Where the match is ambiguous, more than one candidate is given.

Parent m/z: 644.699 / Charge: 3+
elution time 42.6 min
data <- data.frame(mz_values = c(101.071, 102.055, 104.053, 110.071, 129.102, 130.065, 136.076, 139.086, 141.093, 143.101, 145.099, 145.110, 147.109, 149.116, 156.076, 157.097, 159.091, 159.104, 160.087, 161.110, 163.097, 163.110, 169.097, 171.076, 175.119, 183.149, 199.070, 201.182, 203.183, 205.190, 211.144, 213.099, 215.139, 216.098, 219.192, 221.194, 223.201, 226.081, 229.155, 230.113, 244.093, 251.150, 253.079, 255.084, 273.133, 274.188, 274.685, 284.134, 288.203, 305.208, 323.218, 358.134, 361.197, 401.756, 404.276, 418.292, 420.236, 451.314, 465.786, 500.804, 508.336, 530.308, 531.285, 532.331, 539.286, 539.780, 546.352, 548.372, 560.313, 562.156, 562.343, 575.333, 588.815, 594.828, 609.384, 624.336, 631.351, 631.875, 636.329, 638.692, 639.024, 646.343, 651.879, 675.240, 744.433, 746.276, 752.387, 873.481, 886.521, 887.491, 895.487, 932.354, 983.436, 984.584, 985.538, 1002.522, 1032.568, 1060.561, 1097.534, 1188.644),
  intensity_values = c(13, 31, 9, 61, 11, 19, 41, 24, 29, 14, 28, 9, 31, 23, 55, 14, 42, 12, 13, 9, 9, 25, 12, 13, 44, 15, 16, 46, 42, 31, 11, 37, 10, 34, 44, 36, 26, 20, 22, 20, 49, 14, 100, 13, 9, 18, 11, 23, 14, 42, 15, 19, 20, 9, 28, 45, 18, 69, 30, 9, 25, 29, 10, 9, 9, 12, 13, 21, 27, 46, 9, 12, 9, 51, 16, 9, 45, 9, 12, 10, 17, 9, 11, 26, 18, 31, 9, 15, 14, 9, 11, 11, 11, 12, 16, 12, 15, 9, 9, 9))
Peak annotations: 101.071 = Imm-Q; 102.055 = Imm-E; 175.119 = y1; 401.756 = b4++; 465.786 = b5++; 530.308 = b6++; 560.313 = y5; 594.828 = b7++; 631.351 = y6; 638.692 = precursor-H2O+++; 639.024 = precursor-NH3+++; 744.433 = y7; 873.481 = y8; 1002.522 = y9; 1188.644 = b7
Peptide call: [iTRAQ8plex]-REVLQEEIAGLNTR (85%)
Modified residues: an iTRAQ 8-plex tag on the N-terminus; Formula: C75[13C]7H142N25[15N]O27; Matched intensity: 16%; Cleavages seen: 7 of 13; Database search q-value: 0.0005; Protein's organism: Penaeus vannamei; Specificity: one end was not made by the enzyme

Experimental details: Sample: Penaeus vannamei. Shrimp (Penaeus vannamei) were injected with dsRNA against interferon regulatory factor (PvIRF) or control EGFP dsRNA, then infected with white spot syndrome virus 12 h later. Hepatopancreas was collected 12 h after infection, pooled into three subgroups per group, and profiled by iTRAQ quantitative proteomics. The sample: material: hepatopancreas; treatment: white spot syndrome virus infection; time: 12 h post infection. enzyme=trypsin. Data were collected on Q Exactive HF.